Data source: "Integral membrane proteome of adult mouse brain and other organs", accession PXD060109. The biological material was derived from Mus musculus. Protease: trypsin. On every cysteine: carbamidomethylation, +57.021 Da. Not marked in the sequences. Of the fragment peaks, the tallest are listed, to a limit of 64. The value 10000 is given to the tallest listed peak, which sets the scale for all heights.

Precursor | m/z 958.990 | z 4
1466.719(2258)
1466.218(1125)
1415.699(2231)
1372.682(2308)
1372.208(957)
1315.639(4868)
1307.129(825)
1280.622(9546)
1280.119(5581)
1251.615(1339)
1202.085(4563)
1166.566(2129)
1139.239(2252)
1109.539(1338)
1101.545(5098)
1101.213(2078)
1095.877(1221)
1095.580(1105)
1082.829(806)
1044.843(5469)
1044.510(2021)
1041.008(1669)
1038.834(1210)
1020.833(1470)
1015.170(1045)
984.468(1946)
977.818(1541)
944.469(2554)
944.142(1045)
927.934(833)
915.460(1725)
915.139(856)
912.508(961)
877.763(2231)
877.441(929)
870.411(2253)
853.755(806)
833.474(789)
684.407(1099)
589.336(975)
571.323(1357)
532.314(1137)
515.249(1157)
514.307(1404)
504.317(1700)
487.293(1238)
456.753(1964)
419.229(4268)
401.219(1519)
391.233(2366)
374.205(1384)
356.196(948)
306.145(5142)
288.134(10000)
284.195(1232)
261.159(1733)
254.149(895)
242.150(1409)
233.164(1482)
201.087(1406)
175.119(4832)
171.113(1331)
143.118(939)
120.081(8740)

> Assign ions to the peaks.
* 288.134 = b3-18
* 1280.622 = y21^2+i
* 120.081 = imm(F)
* 1280.119 = y21^2
* 1044.843 = y27^3+i
* 306.145 = b3
* 1101.545 = y29^3+i
* 1315.639 = y22^2
* 175.119 = y1
* 1202.085 = y19^2
* 419.229 = b4
* 944.469 = y24^3+i
* 391.233 = a4
* 1466.719 = y25^2+i
* 870.411 = y13^2
* 1139.239 = b31^3
* 1415.699 = y24^2
* 1166.566 = y18^2
* 1101.213 = y29^3
* 1044.510 = y27^3
* 456.753 = y7^2
* 984.468 = y15^2
* 261.159 = FL internal
* 504.317 = a5
* 1041.008 = y16^2
* 977.818 = y25^3
* 401.219 = b4-18
* 233.164 = FL-28 internal
* 1020.833 = y26^3
* 242.150 = QI internal
* 201.087 = AE internal
* 514.307 = b5-18
* 571.323 = b6-18
* 1251.615 = y20^2
* 1109.539 = y17^2
* 171.113 = LG internal
* 284.195 = LLG internal
* 515.249 = y4
* 532.314 = b5
* 1466.218 = y25^2
* 684.407 = b7-18
* 944.142 = y24^3
* 589.336 = b6
* 912.508 = y7
* 143.118 = LG-28 internal
* 877.441 = y22^3
* 915.139 = y23^3
* 927.934 = y14^2
* 1307.129 = y22-17^2
* 853.755 = y21^3

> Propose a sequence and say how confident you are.
1. GTFLLGLAETSLAGVANHLLDCFIYEDQIRPQDR, 0.99